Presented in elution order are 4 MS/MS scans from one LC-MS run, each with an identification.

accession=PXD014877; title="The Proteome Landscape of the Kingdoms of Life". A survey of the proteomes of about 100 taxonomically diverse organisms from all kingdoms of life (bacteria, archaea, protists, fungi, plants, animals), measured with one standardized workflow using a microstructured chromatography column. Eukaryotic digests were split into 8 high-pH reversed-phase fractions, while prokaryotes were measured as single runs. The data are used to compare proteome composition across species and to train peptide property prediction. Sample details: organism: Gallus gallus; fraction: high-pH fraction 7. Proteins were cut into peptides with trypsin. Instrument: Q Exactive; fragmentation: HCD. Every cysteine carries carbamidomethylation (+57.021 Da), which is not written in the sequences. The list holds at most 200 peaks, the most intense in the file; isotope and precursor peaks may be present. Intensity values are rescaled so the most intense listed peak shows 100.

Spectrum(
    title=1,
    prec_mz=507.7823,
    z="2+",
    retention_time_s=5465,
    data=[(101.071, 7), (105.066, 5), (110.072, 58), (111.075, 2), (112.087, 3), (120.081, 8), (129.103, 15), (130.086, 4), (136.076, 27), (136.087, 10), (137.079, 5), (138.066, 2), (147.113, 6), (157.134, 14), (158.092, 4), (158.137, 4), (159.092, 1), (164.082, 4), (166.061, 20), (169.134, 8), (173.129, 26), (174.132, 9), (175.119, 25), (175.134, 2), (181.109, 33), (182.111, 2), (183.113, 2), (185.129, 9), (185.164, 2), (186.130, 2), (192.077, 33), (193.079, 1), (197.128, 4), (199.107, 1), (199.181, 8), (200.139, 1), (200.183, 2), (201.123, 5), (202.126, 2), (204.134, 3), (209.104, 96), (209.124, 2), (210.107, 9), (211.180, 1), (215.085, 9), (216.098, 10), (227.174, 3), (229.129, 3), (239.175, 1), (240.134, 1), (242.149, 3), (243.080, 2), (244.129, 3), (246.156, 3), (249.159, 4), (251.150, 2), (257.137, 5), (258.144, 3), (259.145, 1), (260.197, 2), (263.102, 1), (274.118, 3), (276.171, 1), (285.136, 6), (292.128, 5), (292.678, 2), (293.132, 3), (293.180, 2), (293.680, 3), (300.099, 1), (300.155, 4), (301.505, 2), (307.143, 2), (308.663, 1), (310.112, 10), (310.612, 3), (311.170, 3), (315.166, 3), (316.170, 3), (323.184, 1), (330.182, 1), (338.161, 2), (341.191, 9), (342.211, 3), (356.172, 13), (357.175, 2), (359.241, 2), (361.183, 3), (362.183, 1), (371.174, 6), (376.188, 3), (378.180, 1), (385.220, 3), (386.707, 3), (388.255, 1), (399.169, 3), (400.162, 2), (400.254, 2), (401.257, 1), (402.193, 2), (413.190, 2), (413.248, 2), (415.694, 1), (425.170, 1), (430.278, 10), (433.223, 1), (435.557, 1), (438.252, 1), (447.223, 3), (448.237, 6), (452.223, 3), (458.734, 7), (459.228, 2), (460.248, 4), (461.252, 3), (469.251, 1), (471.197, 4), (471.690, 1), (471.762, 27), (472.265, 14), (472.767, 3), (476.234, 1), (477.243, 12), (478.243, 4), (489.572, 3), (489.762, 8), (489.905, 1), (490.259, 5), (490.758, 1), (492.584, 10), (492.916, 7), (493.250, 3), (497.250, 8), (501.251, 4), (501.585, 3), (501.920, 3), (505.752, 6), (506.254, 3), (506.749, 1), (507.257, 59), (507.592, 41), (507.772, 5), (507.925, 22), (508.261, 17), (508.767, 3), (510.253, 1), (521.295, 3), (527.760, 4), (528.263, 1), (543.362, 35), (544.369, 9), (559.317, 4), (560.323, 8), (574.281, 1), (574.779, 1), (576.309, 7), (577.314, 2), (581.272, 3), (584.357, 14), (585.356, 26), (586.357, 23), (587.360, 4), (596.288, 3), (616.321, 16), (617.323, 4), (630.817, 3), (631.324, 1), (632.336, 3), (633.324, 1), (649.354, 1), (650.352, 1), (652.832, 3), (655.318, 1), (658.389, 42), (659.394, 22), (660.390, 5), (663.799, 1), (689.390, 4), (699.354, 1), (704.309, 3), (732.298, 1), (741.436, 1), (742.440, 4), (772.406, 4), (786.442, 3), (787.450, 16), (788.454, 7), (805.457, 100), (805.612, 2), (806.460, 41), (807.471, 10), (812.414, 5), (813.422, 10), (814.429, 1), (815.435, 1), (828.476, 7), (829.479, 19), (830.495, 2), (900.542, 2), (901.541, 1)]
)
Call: AHFDLALAR via the M+1 peak
Match confidence: 99%
Competing matches: nothing close
Theoretical neutral mass: 1012.5454 Da
Backbone bonds with an ion: 8 of 8
Assigned peaks: imm. H = 110.072, imm. H iso1 = 111.075, imm. R-NH3 = 112.087, imm. F = 120.081, internal LA-CO = 157.134, y1-NH3 = 158.092, internal LA-CO iso1 = 158.137, y1 = 175.119, a2 = 181.109, a2 iso1 = 182.111, internal LA = 185.129, b2 = 209.104, b2 iso1 = 210.107, y2-NH3 = 229.129, y2 = 246.156, internal HF-CO = 257.137, internal FD = 263.102, internal HF = 285.136, internal DLA = 300.155, b3-H2O = 338.161, y3-NH3 = 342.211, b3 = 356.172, b3 iso1 = 357.175, y3 = 359.241, internal FDL = 376.188, internal HFD = 400.162, y4-NH3 = 413.248, y4 = 430.278, internal FDLA = 447.223, b4 = 471.197, y8²⁺ = 471.762, y8²⁺ iso1 = 472.265, y8²⁺ iso2 = 472.767, y5 = 543.362, y5 iso1 = 544.369, b6 = 655.318, y6 = 658.389, y6 iso1 = 659.394, y7-H2O = 787.450, y7-H2O iso1 = 788.454, y7 = 805.457, y7 iso1 = 806.460

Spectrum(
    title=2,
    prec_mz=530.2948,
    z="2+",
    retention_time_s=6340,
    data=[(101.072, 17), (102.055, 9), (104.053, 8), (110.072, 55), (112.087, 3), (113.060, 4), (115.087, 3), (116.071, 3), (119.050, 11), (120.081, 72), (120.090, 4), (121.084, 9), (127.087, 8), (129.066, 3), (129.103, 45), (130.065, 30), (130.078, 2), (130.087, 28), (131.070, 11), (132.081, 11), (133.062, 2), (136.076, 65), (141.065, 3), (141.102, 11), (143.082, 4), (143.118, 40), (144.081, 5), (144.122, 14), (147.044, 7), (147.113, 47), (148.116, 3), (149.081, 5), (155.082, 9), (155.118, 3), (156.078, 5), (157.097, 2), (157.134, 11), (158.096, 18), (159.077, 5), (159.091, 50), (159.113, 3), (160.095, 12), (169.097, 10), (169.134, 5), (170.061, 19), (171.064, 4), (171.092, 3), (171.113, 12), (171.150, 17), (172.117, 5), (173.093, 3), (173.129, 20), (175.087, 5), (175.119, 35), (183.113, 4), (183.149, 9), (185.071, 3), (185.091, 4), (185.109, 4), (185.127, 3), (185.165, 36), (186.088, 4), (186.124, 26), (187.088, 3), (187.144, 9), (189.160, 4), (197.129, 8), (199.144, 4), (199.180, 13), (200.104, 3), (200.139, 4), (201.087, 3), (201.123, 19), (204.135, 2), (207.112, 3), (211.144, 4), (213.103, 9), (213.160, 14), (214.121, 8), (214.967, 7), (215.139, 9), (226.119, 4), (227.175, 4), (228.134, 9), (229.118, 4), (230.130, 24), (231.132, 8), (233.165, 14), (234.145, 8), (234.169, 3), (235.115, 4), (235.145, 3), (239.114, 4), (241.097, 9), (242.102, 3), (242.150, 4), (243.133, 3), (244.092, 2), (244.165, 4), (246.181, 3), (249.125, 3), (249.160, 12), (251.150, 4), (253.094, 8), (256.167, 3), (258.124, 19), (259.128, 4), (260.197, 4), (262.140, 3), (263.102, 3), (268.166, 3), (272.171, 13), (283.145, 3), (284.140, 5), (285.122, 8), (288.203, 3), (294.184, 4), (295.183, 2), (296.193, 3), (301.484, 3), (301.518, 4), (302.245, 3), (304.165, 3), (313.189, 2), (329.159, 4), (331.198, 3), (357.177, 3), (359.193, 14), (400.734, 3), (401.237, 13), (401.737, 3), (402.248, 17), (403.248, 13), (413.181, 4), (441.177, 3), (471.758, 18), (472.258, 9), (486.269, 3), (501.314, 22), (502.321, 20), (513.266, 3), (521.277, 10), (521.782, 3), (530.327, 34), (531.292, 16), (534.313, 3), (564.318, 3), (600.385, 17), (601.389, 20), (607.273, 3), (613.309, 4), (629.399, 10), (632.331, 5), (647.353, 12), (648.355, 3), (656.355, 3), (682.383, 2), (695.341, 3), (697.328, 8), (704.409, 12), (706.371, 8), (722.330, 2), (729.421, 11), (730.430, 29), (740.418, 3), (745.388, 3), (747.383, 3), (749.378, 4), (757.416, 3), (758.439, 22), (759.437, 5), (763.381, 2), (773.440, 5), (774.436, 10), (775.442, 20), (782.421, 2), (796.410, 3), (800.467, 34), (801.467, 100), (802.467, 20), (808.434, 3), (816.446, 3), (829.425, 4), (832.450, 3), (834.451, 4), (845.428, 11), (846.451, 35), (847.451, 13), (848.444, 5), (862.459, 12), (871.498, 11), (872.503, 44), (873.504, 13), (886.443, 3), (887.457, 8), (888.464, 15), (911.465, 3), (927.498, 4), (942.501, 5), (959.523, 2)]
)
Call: WAAEVVGGLR via the M+2 peak
Match confidence: 95%
Competing matches: nothing close
Theoretical neutral mass: 1056.5716 Da
Backbone bonds with an ion: 8 of 9
Taxon: Gallus gallus
Assigned peaks: imm. E = 102.055, imm. R-NH3 = 112.087, imm. W = 159.091, imm. W iso1 = 160.095, y1 = 175.119, a2 = 230.130, a2 iso1 = 231.132, b2 = 258.124, b2 iso1 = 259.128, y2 = 288.203, b3 = 329.159, y8²⁺ = 400.734, y8²⁺ iso1 = 401.237, y8²⁺ iso2 = 401.737, y4 = 402.248, y5 = 501.314, y5 iso1 = 502.321, y6 = 600.385, y6 iso1 = 601.389, b6 = 656.355, b7-H2O = 695.341, y7 = 729.421, y7 iso1 = 730.430, y8 = 800.467, y8 iso1 = 801.467, y8 iso2 = 802.467, y9 = 871.498, y9 iso1 = 872.503, y9 iso2 = 873.504

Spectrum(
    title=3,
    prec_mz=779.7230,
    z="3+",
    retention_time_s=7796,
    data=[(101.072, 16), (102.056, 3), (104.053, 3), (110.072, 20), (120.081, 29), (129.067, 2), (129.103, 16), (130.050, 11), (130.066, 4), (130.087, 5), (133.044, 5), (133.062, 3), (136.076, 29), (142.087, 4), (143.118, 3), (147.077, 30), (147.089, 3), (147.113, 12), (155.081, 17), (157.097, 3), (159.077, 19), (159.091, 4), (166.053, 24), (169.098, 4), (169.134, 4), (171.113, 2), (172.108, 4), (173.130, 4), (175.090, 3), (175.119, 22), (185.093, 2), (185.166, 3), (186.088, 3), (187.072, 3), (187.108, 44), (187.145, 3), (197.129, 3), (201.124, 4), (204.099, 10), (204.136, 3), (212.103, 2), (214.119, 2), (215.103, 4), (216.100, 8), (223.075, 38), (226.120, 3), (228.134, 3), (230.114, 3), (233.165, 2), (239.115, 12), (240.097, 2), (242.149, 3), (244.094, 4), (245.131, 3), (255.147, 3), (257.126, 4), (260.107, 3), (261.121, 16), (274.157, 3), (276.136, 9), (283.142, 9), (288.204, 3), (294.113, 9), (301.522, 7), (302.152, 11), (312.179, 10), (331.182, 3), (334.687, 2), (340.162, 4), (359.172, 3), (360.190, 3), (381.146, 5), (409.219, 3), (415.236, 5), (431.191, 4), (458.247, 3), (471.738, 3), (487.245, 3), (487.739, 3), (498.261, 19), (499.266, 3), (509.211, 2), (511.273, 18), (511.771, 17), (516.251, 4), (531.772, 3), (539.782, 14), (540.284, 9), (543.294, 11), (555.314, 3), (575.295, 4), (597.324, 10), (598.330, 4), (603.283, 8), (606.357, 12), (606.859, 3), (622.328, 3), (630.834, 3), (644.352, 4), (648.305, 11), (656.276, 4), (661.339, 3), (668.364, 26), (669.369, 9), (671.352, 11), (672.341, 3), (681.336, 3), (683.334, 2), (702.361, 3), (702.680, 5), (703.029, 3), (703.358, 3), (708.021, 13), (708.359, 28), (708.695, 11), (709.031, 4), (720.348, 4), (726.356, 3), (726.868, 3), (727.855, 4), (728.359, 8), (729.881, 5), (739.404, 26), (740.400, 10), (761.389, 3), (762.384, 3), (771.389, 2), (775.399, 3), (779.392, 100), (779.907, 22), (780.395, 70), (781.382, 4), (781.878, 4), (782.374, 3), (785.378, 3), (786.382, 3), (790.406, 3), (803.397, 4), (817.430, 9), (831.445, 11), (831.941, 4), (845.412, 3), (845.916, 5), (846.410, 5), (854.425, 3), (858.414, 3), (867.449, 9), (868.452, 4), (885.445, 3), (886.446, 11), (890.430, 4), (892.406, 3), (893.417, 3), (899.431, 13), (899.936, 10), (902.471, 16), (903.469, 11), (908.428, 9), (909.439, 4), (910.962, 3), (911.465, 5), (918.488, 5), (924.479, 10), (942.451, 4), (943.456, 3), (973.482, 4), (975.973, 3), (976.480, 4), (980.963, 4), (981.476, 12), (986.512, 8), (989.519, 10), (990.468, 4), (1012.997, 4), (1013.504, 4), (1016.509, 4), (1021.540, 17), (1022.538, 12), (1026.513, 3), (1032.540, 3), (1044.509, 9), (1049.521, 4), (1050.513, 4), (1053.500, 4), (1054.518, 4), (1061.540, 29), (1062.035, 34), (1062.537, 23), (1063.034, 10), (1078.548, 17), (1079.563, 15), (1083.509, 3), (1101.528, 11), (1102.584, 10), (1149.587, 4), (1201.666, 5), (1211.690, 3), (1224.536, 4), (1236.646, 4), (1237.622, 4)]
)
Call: DVPGFLQQSQSAGPGQAAVWHR via the M+1 peak
Match confidence: 99%
Competing matches: nothing close
Theoretical neutral mass: 2335.1458 Da
Backbone bonds with an ion: 18 of 21
Taxon: Gallus gallus
Assigned peaks: imm. Q = 101.072, imm. H = 110.072, imm. F = 120.081, imm. W = 159.091, y1 = 175.119, a2 = 187.108, internal GPG = 212.103, b2 = 215.103, internal SAG = 216.100, internal AGP = 226.120, internal AAV = 242.149, internal GQA = 257.126, internal PGQ = 283.142, internal PGF = 302.152, y2 = 312.179, y5²⁺ = 334.687, internal GPGQ = 340.162, internal PGFL = 415.236, internal QSQS = 431.191, y3 = 498.261, y3 iso1 = 499.266, y9²⁺ = 511.273, y9²⁺ iso1 = 511.771, b5 = 516.251, y10²⁺ = 539.782, y10²⁺ iso1 = 540.284, internal PGFLQ = 543.294, y11²⁺ = 575.295, y4 = 597.324, y4 iso1 = 598.330, y5 = 668.364, y5 iso1 = 669.369, internal PGFLQQ = 671.352, y20³⁺ = 708.021, y20³⁺ iso1 = 708.359, y20³⁺ iso2 = 708.695, y20³⁺ iso3 = 709.031, y14²⁺ = 726.356, y6 = 739.404, parent³⁺ = 779.392, y15-H2O²⁺ = 781.382, y15-H2O²⁺ iso1 = 781.878, y15-H2O²⁺ iso2 = 782.374, y15²⁺ = 790.406, y16-H2O²⁺ = 845.412, y16-NH3²⁺ = 845.916, y16²⁺ = 854.425, y7 = 867.449, y7 iso1 = 868.452, b8 = 885.445, b8 iso1 = 886.446, y17²⁺ = 910.962, y17²⁺ iso1 = 911.465, y8 = 924.479, y18-NH3²⁺ = 975.973, y18-NH3²⁺ iso1 = 976.480, y19²⁺ = 1012.997, y19²⁺ iso1 = 1013.504, y9 = 1021.540, y9 iso1 = 1022.538, y20²⁺ = 1061.540, y20²⁺ iso1 = 1062.035, y20²⁺ iso2 = 1062.537, y20²⁺ iso3 = 1063.034, y10 = 1078.548, b10-NH3 = 1083.509, y11 = 1149.587, y12 = 1236.646

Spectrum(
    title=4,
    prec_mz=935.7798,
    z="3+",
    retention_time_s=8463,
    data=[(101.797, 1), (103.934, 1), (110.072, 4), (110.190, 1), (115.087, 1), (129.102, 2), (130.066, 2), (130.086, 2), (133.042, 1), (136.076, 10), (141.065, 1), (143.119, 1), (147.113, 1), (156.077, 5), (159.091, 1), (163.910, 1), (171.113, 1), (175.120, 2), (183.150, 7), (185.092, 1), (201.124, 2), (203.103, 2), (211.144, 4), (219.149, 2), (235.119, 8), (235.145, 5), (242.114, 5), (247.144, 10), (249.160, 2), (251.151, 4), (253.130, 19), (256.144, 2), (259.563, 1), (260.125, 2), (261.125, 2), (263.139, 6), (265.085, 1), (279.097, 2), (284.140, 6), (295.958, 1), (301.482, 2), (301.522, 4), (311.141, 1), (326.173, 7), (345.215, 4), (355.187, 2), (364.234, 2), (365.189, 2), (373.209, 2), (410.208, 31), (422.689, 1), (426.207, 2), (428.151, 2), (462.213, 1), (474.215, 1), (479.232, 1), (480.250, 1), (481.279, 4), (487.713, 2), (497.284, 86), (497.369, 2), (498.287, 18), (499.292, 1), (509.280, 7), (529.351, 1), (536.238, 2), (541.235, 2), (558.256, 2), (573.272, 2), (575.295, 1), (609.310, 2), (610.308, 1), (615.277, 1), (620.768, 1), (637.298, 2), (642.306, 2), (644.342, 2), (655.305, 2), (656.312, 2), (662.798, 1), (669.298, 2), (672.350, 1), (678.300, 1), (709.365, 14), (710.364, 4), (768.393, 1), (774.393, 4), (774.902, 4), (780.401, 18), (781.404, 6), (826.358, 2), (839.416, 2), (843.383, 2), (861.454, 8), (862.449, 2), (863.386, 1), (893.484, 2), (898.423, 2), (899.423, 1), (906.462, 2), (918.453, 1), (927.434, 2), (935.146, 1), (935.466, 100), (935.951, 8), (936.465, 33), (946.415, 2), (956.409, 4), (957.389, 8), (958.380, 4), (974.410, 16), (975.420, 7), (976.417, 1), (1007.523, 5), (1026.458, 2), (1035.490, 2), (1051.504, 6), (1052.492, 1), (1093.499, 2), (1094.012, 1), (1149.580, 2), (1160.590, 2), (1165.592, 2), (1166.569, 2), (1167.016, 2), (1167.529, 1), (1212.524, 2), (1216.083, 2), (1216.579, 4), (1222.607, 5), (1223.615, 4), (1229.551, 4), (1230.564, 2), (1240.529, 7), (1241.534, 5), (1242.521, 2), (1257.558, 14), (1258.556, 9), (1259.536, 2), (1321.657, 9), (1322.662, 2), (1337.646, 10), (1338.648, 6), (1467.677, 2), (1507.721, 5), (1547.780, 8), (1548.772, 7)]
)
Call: QNVHYSNMPWPIDGGTNIAPDPPQR via the M+1 peak
Match confidence: 99%
Competing matches: nothing close
Theoretical neutral mass: 2803.3136 Da
Backbone bonds with an ion: 15 of 24
Taxon: Gallus gallus
Assigned peaks: imm. H = 110.072, imm. Y = 136.076, imm. W = 159.091, y1 = 175.120, internal PI-CO = 183.150, internal PI = 211.144, internal PW-CO = 256.144, internal PW = 284.140, internal PID = 326.173, y6²⁺ = 355.187, b4-NH3 = 462.213, b4 = 479.232, y4-NH3 = 480.250, b8²⁺ = 487.713, y4 = 497.284, y4 iso1 = 498.287, y4 iso2 = 499.292, b9²⁺ = 536.238, b10-NH3²⁺ = 620.768, b5 = 642.306, b11-NH3²⁺ = 669.298, y6 = 709.365, y6 iso1 = 710.364, y15²⁺ = 774.393, y7 = 780.401, y7 iso1 = 781.404, b7-NH3 = 826.358, b7 = 843.383, y8 = 893.484, a8 = 946.415, b17²⁺ = 956.409, b8-NH3 = 957.389, b8 = 974.410, b8 iso1 = 975.420, b8 iso2 = 976.417, y9 = 1007.523, y11 = 1165.592, y12 = 1222.607, y12 iso1 = 1223.615, a10 = 1229.551, a10 iso1 = 1230.564, b10-NH3 = 1240.529, b10-NH3 iso1 = 1241.534, b10 = 1257.558, b10 iso1 = 1258.556, y13 = 1337.646, y13 iso1 = 1338.648, b12 = 1467.677, y15 = 1547.780, y15 iso1 = 1548.772